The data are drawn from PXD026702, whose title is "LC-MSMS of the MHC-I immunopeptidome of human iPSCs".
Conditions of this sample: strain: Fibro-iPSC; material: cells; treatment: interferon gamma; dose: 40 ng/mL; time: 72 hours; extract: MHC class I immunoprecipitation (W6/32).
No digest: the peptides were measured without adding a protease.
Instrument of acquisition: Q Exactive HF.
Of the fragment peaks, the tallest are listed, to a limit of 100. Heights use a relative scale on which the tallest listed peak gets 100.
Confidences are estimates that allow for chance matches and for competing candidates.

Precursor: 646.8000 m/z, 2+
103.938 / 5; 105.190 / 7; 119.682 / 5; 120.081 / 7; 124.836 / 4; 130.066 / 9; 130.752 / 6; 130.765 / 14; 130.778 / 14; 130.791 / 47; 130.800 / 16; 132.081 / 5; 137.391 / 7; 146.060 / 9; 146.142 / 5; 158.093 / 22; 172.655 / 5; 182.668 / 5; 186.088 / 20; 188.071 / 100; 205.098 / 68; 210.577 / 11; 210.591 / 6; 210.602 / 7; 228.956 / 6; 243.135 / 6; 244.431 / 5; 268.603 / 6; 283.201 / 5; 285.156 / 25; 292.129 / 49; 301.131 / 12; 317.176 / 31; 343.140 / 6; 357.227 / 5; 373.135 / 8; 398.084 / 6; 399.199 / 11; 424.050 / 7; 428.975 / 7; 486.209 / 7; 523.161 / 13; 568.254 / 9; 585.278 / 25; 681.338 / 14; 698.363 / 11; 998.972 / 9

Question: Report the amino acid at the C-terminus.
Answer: Residue: tryptophan (W).

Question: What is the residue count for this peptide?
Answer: 11 residues.

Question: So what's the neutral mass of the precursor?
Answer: The value is 1291.585 Da, the product of (m/z − 1.00728) and 2.

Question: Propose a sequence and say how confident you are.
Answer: NAVNWIESSSW (almost certain)

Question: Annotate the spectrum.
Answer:
205.10 → y1
292.13 → y2
186.09 → b2
285.16 → b3
399.20 → b4
585.28 → b5
698.36 → b6
568.25 → b5-NH3
681.34 → b6-NH3
158.09 → a2